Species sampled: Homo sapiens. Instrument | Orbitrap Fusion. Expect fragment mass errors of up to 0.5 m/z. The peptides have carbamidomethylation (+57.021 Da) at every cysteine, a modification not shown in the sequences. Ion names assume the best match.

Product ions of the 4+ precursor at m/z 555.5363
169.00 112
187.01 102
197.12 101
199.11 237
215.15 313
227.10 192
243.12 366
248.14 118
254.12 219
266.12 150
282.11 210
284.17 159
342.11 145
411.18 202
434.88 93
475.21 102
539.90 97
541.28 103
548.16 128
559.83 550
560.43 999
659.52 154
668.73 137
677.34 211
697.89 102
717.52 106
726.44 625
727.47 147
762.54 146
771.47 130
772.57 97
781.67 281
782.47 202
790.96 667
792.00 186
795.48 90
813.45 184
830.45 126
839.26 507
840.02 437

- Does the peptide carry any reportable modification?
  Yes, the peptide is modified: a heavy SILAC label on K12, a heavy SILAC label on K13, a heavy SILAC label on K14 and a heavy SILAC label on K18.

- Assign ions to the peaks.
  y2 (284.17), y4 (541.28), y5 (677.34), y6 (813.45), y8++ (539.90), y10++ (668.73), y11++ (726.44), y12++ (790.96), y13++ (839.26), b2 (187.01), b4++ (215.15), y2-H2O (266.12), y6-H2O (795.48), b2-H2O (169.00), b3-H2O (282.11), b4-H2O (411.18), b14+++ or y13+++ (560.43)

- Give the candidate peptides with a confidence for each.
  EGLELPEDEEEK[+8.0142]K[+8.0142]K[+8.0142]QEEK[+8.0142]
Reliability: near certain, 99%
Competing matches: none in contention

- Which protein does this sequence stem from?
  Putative heat shock protein HSP 90-alpha A5 (HSP90AA5P, Q58FG0), residues 232 to 249; it is shared, with other genes numbering 1.

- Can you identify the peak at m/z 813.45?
  m/z 813.45 is labelled y6, which refers to the last 6 residues (KKQEEK), charge 1+.

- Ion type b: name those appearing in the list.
  b2 and b4.